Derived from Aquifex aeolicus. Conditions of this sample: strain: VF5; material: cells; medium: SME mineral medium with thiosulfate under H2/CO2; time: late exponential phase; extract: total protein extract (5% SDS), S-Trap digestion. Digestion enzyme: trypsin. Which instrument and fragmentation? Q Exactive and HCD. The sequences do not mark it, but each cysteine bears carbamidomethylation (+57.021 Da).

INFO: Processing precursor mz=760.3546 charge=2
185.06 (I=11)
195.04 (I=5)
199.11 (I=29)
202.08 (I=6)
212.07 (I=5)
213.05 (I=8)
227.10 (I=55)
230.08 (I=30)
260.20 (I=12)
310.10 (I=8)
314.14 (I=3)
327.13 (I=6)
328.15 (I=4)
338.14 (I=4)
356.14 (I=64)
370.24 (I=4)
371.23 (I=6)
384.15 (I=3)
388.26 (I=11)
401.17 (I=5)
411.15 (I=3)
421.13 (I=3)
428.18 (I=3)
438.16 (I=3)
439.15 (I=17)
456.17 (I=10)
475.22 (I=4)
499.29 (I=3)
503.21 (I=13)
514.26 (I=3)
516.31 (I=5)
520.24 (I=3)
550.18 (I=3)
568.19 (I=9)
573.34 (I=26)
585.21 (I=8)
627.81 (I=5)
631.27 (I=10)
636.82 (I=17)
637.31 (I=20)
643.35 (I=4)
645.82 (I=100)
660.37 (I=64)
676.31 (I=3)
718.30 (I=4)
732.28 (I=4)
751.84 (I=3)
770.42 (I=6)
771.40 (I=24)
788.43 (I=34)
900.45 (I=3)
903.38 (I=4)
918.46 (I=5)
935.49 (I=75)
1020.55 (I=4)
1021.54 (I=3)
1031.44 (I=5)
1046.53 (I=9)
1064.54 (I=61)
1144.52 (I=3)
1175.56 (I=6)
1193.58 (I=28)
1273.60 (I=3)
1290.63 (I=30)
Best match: DNPEEFQSGQQLK
Est. probability: 99%
Modified residues: none | Elemental formula: C64H98N18O25 | Monoisotopic mass: 1518.6951 Da | Matched intensity: 92% | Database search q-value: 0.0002 | From protein: Large ribosomal subunit protein uL3 (rplC, O66431) | Position in protein: 87-99 | Neutral mass: 1518.695 Da
Matched peaks:
185.06 (I=11) ?
195.04 (I=5) ?
199.11 (I=29) PE-CO internal
202.08 (I=6) a2+
212.07 (I=5) b2-H2O+
213.05 (I=8) b2-NH3+
227.10 (I=55) PE internal
230.08 (I=30) b2+
260.20 (I=12) y2+
310.10 (I=8) b3-NH3+
314.14 (I=3) GQQ internal
327.13 (I=6) b3+
328.15 (I=4) ?
338.14 (I=4) PEE-H2O internal
356.14 (I=64) PEE internal
370.24 (I=4) y3-H2O+
371.23 (I=6) y3-NH3+
384.15 (I=3) ?
388.26 (I=11) y3+
401.17 (I=5) QSGQ internal
411.15 (I=3) ?
421.13 (I=3) ?
428.18 (I=3) a4+
438.16 (I=3) b4-H2O+
439.15 (I=17) b4-NH3+
456.17 (I=10) b4+
475.22 (I=4) ?
499.29 (I=3) y4-NH3+
503.21 (I=13) PEEF internal
514.26 (I=3) ?
516.31 (I=5) y4+
520.24 (I=3) ?
550.18 (I=3) ?
568.19 (I=9) b5-NH3+
573.34 (I=26) y5+
585.21 (I=8) b5+
627.81 (I=5) ?
631.27 (I=10) PEEFQ internal
636.82 (I=17) y11-H2O++
637.31 (I=20) y11-NH3++
643.35 (I=4) y6-NH3+
645.82 (I=100) y11++
660.37 (I=64) y6+
676.31 (I=3) ?
718.30 (I=4) PEEFQS internal
732.28 (I=4) b6+
751.84 (I=3) p-NH3++
770.42 (I=6) y7-H2O+
771.40 (I=24) y7-NH3+
788.43 (I=34) y7+
900.45 (I=3) ?
903.38 (I=4) ?
918.46 (I=5) y8-NH3+
935.49 (I=75) y8+
1020.55 (I=4) ?
1021.54 (I=3) ?
1031.44 (I=5) ?
1046.53 (I=9) y9-H2O+
1064.54 (I=61) y9+
1144.52 (I=3) ?
1175.56 (I=6) y10-H2O+
1193.58 (I=28) y10+
1273.60 (I=3) y11-NH3+
1290.63 (I=30) y11+